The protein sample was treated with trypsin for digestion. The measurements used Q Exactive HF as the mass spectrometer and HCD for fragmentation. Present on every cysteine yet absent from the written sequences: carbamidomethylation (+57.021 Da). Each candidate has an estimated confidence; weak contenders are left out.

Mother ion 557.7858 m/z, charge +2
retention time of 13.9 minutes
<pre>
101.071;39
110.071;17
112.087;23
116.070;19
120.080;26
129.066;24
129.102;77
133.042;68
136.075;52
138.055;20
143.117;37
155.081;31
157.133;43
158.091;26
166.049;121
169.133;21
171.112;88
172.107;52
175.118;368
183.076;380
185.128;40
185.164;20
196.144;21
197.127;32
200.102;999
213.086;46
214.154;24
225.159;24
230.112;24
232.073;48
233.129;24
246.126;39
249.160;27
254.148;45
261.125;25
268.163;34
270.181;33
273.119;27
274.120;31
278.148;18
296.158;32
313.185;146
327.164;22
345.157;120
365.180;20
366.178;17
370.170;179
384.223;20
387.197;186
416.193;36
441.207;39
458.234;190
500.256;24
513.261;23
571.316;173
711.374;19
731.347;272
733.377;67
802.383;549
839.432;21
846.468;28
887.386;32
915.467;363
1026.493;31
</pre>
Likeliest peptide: AQIACLAPDR
Confidence in the match: confident
PTMs: only the fixed ones
Chemical formula: C46H79N15O15S
Precursor mass error: -2.7 ppm
Intensity explained: 80%
Cleavages seen: 7 of 9
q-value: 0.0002
Fragment matches:
ion	m/z
imm(Q)	101.071
imm(R-NH3)	112.087
imm(C(cam))	133.042
int IA-CO	157.133
y1-NH3	158.091
a2	172.107
y1	175.118
b2-NH3	183.076
int IA	185.128
b2	200.102
int PD	213.086
int AC	232.073
int CL-CO	246.126
y2-NH3	273.119
int CL	274.120
b3-NH3	296.158
b3	313.185
int IAC	345.157
y6^2+	366.178
y3-NH3	370.170
b4	384.223
y3	387.197
int ACLA	416.193
y4-NH3	441.207
y4	458.234
y9-H2O^2+	513.261
y5	571.316
y6	731.347
y7	802.383
y8	915.467
y9-NH3	1026.493